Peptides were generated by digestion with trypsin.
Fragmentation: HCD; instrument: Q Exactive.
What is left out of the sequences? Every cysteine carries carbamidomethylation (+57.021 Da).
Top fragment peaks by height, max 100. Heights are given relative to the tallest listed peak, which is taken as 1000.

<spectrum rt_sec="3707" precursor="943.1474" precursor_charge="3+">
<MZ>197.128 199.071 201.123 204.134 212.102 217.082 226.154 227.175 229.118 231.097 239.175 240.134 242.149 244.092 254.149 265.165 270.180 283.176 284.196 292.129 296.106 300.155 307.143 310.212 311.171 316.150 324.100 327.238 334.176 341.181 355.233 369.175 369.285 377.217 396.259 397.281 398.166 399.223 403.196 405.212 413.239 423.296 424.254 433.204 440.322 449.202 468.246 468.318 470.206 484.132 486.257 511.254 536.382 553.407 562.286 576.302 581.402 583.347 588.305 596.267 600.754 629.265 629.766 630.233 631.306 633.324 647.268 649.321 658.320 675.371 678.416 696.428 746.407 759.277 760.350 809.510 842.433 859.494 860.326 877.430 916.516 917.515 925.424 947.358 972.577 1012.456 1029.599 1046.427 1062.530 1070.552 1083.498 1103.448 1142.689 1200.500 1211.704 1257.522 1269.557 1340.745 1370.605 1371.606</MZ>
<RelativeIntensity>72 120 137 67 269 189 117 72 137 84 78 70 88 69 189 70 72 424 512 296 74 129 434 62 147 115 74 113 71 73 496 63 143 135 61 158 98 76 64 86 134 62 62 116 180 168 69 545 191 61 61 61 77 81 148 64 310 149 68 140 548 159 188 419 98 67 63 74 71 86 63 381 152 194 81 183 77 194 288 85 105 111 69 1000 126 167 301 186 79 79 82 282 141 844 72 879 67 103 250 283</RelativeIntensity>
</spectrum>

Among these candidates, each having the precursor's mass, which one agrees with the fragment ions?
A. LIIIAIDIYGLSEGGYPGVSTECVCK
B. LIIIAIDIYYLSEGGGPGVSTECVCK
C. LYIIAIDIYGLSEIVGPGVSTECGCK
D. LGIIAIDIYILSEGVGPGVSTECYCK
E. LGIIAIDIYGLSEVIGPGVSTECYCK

E. b and y ions matched: 2 for A, 2 for B, 1 for C, 19 for D and 22 for E.

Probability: 0.99
Ions assigned:
y7	947.358
y11	1257.522
y10	1200.500
y10 2+	600.754
b5	468.318
b3	284.196
internal GIIA	355.233
y2	307.143
y4	630.233
b7	696.428
b6	581.402
b10	1029.599
y6	860.326
y12 M+1	1371.606
y9	1103.448
internal GPG	212.102
y12	1370.605
y5	759.277
y3	470.206
internal SE	217.082
internal PGV	254.149
y11 2+ M+1	629.766
y8	1046.427
b8	809.510
a5	440.322
internal DIYG	449.202
y11 2+	629.265
b4	397.281
internal GPGV	311.171
a4	369.285
b11	1142.689
internal LS	201.123
internal ID	229.118
internal IAID	413.239
internal AID	300.155
b9	972.577
internal SE-H2O	199.071
internal SEV	316.150
b13-H2O	1340.745
internal TE	231.097
a6	553.407
internal EVIG	399.223
internal CY	324.100
internal CY-CO	296.106
internal PGVS	341.181
internal VIG	270.180
b12-H2O	1211.704
internal II	227.175
internal IYG	334.176
b7-H2O	678.416
internal CYC	484.132